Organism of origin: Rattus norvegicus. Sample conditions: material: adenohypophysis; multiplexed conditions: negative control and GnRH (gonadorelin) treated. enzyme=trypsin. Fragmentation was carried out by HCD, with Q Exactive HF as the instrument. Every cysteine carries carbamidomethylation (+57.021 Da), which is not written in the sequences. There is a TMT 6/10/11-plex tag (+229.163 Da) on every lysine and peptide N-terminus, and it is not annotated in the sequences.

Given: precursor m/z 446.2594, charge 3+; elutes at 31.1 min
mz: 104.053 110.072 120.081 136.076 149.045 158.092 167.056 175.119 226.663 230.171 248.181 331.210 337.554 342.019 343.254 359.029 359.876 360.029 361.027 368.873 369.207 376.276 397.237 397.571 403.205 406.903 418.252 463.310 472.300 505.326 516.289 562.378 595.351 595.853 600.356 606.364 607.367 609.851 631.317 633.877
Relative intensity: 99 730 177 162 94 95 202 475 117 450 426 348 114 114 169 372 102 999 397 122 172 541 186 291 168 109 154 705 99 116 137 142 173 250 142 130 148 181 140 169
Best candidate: LEQMTEK
ID confidence: fairly high, 90%
Other possibilities: none
Modified residues: only the fixed ones
Elemental formula: C52[13C]8H103N11[15N]2O18S
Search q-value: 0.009
Source protein: RNA polymerase-associated protein RTF1 homolog (Rtf1, A0A8I6AGX2)
Order not shown by the fragments: T5-E6
Ion assignments:
376.28	y1 +K
606.36	y3 +TE
369.21	y4(2+) +M
343.25	b1 +L
472.30	b2 +E
600.36	b3 +Q
104.05	imm. M
230.17	tag ion